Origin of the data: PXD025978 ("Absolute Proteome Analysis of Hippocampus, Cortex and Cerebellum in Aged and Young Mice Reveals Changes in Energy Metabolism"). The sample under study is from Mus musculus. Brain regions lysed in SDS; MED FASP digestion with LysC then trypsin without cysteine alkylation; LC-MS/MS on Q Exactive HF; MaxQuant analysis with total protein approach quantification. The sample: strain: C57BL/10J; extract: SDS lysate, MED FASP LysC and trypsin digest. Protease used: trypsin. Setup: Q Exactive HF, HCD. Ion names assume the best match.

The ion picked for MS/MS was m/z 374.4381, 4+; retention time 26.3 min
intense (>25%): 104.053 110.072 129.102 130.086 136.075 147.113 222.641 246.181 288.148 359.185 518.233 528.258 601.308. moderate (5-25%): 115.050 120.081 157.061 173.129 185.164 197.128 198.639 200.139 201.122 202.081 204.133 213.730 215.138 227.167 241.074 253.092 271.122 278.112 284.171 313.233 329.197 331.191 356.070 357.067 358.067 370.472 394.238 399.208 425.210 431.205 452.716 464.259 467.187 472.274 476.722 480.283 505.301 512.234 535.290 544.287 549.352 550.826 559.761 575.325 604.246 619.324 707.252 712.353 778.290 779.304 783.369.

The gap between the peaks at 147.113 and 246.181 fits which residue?
Gap: 99.068 | Match: valine (V) | Residue mass: 99.068

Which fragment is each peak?
147.113 [y1]; 246.181 [y2]; 712.353 [y6]; 425.210 [y7++]; 476.722 [y8++]; 512.234 [y9++]; 288.148 [b2]; 359.185 [b3]; 472.274 [b4]; 783.369 [b7]; 518.233 [b9++]; 129.102 [y1-H2O]; 130.086 [y1-NH3]; 271.122 [b2-NH3]; 331.191 [a3]; 241.074 [internal CH]; 253.092 [internal HD]; 467.187 [internal HDVD]; 104.053 [immonium M]; 110.072 [immonium H]

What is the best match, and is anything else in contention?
{"MRALACHHDVDVK": 0.99}

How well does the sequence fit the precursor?
Against the calculated m/z of 374.4381, the error is +0.1 ppm.

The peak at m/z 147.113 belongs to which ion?
m/z 147.113 is labelled y1, which refers to the last residue (K), charge 1+.